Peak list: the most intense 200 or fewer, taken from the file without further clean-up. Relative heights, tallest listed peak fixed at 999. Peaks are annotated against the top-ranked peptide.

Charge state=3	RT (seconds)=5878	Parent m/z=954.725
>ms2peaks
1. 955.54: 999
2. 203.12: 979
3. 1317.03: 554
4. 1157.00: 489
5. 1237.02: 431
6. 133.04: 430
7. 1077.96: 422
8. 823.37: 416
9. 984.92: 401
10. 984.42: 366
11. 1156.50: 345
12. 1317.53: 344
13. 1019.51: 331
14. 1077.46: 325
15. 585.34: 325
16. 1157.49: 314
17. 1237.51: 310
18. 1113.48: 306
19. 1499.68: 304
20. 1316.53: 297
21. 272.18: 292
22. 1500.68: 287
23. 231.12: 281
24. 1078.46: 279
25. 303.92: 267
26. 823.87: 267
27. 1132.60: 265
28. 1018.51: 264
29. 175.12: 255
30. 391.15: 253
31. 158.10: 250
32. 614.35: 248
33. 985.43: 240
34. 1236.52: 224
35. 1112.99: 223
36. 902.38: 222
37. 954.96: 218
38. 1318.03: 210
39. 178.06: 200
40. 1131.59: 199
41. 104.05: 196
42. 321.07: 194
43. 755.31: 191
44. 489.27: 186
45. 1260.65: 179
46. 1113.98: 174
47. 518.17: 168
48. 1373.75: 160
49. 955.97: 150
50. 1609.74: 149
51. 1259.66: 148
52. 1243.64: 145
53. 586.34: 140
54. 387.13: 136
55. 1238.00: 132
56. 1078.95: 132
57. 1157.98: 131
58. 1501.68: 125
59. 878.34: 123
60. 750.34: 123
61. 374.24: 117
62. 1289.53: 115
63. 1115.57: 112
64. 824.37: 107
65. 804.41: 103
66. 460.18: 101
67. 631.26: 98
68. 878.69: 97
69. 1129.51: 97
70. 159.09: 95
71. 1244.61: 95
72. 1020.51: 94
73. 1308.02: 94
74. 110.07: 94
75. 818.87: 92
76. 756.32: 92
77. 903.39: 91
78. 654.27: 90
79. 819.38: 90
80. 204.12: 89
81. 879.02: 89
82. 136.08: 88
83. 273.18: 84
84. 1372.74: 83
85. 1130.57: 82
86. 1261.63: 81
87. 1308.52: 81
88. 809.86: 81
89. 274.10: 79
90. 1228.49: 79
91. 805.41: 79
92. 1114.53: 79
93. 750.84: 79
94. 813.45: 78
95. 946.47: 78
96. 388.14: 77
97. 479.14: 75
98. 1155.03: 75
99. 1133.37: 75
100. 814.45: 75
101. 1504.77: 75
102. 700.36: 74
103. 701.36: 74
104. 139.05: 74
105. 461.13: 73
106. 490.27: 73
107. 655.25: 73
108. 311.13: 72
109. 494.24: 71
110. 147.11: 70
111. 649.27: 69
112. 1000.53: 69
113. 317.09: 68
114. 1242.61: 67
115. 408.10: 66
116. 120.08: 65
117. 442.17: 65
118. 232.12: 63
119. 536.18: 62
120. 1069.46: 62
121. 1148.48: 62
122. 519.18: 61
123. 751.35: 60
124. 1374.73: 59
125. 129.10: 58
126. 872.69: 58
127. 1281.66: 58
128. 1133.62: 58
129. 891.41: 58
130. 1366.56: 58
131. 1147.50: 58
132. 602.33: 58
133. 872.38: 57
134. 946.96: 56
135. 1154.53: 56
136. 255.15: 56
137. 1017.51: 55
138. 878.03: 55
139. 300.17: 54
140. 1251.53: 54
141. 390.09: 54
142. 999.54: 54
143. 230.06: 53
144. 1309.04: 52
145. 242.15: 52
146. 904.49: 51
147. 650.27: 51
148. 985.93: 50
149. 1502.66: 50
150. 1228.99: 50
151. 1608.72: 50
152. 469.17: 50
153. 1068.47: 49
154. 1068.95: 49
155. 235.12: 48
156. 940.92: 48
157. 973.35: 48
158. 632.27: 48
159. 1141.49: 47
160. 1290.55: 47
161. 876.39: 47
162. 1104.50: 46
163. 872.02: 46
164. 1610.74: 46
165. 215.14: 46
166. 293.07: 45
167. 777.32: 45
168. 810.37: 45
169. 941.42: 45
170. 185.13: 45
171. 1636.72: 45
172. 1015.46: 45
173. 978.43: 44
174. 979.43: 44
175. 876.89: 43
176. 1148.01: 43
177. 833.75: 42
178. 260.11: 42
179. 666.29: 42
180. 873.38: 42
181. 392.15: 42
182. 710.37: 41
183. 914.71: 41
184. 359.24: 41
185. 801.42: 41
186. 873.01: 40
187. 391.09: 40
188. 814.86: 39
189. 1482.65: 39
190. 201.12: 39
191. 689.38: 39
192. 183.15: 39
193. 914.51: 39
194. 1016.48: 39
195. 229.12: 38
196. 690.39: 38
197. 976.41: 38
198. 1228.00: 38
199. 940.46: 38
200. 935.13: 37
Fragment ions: 104.05 imm. M; 110.07 imm. H; 120.08 imm. F; 133.04 imm. C(cam); 159.09 imm. W; 175.12 y1; 203.12 a2; 204.12 a2 iso1; 231.12 b2; 232.12 b2 iso1; 390.09 internal C[Carbamidomethyl]C[Carbamidomethyl]S-H2O; 391.15 b3; 392.15 b3 iso1; 408.10 internal C[Carbamidomethyl]C[Carbamidomethyl]S; 469.17 internal SEDH; 479.14 internal C[Carbamidomethyl]C[Carbamidomethyl]SA; 494.24 y4; 654.27 y5; 750.34 y12(2+); 750.84 y12(2+) iso1; 751.35 y12(2+) iso2; 755.31 y6; 756.32 y6 iso1; 809.86 y13-H2O(2+); 810.37 y13-H2O(2+) iso1; 818.87 y13(2+); 819.38 y13(2+) iso1; 876.39 y14(2+); 876.89 y14(2+) iso1; 902.38 y7; 903.39 y7 iso1; 940.92 y15(2+); 941.42 y15(2+) iso1; 984.42 y16(2+); 984.92 y16(2+) iso1; 985.43 y16(2+) iso2; 985.93 y16(2+) iso3; 1015.46 y8; 1068.47 y17-H2O(2+); 1068.95 y17-NH3(2+); 1077.46 y17(2+); 1077.96 y17(2+) iso1; 1078.46 y17(2+) iso2; 1078.95 y17(2+) iso3; 1112.99 y18(2+); 1129.51 y9; 1147.50 y19-H2O(2+); 1148.01 y19-H2O(2+) iso1; 1156.50 y19(2+); 1157.00 y19(2+) iso1; 1157.49 y19(2+) iso2; 1228.00 y20-NH3(2+); 1236.52 y20(2+); 1237.02 y20(2+) iso1; 1237.51 y20(2+) iso2; 1289.53 y10; 1308.02 y21-NH3(2+); 1308.52 y21-NH3(2+) iso1; 1309.04 y21-NH3(2+) iso2; 1316.53 y21(2+); 1317.03 y21(2+) iso1; 1317.53 y21(2+) iso2; 1318.03 y21(2+) iso3; 1482.65 y12-NH3; 1499.68 y12; 1500.68 y12 iso1; 1501.68 y12 iso2; 1636.72 y13
Leading candidate: MVC[Carbamidomethyl]C[Carbamidomethyl]SAWSEDHPIC[Carbamidomethyl]NLFTC[Carbamidomethyl]GFDR (confidence 99%)
Elemental formula: C120H176N34O38S5 | Calculated monoisotopic mass: 2861.1488 Da | Explained intensity: 47% | Bonds covered: 18 of 22 | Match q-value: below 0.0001 | Source protein: WD repeat-containing protein 37 (Wdr37, Q8CBE3)

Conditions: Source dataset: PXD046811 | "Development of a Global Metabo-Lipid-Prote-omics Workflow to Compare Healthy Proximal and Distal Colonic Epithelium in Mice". The sample originates from Mus musculus. Sample details: genotype: wild type; health: healthy. For digestion, trypsin was used. The peptide ions were fragmented by HCD; the mass spectrometer was Q Exactive HF-X.